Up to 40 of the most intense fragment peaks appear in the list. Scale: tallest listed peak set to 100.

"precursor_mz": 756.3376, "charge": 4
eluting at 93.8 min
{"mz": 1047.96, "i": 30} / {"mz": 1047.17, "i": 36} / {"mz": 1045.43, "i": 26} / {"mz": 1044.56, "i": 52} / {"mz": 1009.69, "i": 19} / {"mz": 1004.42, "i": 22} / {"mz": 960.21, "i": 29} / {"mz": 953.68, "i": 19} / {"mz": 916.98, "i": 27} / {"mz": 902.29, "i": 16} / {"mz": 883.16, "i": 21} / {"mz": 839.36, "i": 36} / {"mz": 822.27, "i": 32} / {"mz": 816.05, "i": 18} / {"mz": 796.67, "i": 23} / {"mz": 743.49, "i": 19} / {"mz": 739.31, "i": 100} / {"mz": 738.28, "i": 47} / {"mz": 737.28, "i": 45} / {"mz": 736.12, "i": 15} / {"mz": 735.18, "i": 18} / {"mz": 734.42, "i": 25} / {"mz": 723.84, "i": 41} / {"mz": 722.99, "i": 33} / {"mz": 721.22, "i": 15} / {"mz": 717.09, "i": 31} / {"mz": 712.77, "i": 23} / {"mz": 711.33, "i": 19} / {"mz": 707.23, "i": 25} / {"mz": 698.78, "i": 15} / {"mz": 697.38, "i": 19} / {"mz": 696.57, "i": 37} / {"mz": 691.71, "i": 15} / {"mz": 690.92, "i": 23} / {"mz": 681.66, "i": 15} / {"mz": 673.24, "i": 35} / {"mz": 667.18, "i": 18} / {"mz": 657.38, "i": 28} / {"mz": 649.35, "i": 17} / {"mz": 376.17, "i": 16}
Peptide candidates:
  KSEPSS(ph)PDHGSSAIEQDLAALDAEMTQK - 0.40
  KSEPSSPDHGSS(ph)AIEQDLAALDAEMTQK - 0.25
  KSEPS(ph)SPDHGSSAIEQDLAALDAEMTQK - 0.10
  KS(ph)EPSSPDHGSSAIEQDLAALDAEMTQK - 0.10
These differ only in where the modification sits.
Precursor neutral mass: 3021.321 Da
Fragment annotation (best match): 1044.56: b20²⁺; 839.36: b24³⁺; 673.24: b19³⁺; 822.27: y7; 916.98: b17²⁺ or b26³⁺; 707.23: y6; 734.42: b21³⁺; 796.67: b23³⁺; 1004.42: b10-H3PO4; 883.16: b25³⁺; 376.17: y3

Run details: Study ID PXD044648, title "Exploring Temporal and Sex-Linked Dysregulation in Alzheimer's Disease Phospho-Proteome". The biological material was derived from Mus musculus. Hippocampus lysed in 2% SDS with protease/phosphatase inhibitors, FASP digestion with LysC/trypsin, C18 desalting, TiO2 phosphopeptide enrichment; 300 ng injected, randomized; NanoAcquity UPLC with Orbitrap Elite LC-MS/MS. Recorded for this sample: material: hippocampus; time: 9 months of age; extract: TiO2-enriched phosphopeptides. Digestion of the proteins employed trypsin. Mass spectrometer: LTQ Orbitrap Elite. Fragmentation method: CID. The fragment scans are low resolution (about ±0.5 m/z).